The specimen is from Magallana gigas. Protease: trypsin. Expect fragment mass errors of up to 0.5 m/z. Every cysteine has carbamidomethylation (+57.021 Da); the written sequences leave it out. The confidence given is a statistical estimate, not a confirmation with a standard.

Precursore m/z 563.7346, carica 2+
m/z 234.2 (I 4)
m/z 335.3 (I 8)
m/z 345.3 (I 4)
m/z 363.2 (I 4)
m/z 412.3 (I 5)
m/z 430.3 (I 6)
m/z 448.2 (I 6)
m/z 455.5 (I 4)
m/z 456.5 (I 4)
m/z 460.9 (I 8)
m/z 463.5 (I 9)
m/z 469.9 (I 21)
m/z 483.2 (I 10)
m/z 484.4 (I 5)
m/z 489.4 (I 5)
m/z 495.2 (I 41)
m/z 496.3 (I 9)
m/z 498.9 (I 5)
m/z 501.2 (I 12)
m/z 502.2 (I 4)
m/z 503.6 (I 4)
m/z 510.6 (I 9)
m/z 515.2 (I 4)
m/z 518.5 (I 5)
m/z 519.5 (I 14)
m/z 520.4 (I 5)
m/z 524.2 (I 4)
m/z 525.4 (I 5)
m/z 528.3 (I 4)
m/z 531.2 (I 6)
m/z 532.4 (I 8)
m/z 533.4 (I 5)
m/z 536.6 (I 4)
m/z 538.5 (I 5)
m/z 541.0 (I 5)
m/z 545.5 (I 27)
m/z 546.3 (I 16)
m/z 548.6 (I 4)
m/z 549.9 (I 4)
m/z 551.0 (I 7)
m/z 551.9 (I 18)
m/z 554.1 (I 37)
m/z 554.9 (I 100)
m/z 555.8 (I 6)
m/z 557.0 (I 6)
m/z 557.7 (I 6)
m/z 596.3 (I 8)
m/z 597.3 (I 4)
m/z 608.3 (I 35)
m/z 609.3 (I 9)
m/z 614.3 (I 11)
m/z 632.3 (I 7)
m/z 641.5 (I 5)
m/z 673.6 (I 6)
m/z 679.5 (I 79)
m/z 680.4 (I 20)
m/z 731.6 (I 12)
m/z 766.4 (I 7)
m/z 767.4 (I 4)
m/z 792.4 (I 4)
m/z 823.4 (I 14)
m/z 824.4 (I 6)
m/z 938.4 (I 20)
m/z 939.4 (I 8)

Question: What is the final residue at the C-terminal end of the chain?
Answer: Arginine, written R.

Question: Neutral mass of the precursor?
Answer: A neutral mass of 1125.455 Da follows from (m/z − 1.00728) × 2.

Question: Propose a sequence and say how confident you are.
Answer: STDGSALCCR, probability 99%

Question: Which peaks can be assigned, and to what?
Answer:
* 335.3 = y2
* 495.2 = y3
* 608.3 = y4
* 679.5 = y5
* 766.4 = y6
* 823.4 = y7
* 412.3 = y7^2
* 938.4 = y8
* 469.9 = y8^2
* 448.2 = b5
* 632.3 = b7
* 792.4 = b8
* 430.3 = b5-H2O
* 501.2 = b6-H2O
* 614.3 = b7-H2O
* 554.9 = p-H2O^2
* 496.3 = y3 iso1
* 502.2 = b6-H2O iso1
* 609.3 = y4 iso1
* 680.4 = y5 iso1
* 767.4 = y6 iso1
* 824.4 = y7 iso1
* 939.4 = y8 iso1

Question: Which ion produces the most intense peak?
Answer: Peak m/z 554.9 -> p-H2O^2: the whole peptide after loss of water.

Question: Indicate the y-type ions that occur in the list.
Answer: y2, y3, y4, y5, y6, y7 and y8.

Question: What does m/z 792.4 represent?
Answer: The signal at m/z 792.4 is annotated b8: the first 8 residues (STDGSALC), charge 1+.